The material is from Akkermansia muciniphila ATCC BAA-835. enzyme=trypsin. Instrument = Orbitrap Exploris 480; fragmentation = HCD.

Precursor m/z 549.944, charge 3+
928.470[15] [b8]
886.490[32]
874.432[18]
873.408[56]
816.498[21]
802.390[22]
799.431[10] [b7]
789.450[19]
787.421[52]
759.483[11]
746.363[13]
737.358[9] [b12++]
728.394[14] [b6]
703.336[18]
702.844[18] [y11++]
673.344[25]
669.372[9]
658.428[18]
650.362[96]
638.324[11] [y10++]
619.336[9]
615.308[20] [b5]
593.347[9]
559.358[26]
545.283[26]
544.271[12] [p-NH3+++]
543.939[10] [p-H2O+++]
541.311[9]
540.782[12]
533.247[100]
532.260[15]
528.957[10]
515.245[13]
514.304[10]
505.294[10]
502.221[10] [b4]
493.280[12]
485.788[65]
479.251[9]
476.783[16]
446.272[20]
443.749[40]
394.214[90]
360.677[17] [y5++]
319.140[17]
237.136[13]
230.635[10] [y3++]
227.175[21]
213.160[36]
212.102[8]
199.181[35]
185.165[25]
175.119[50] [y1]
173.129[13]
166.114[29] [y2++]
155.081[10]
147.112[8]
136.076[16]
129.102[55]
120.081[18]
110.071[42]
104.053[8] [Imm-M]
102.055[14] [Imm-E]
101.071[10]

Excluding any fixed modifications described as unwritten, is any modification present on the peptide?
No reportable modification.

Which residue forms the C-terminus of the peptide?
R (arginine).

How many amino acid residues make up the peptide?
It has 13 residues.

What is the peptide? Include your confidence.
SREELLAEMEERR, probability 99%
Likely also present: AGPGGTVIGTLR, 2+, precursor 549.82. Ions: 446.272 is y4; 559.358 is y5; 658.428 is y6; 816.498 is y8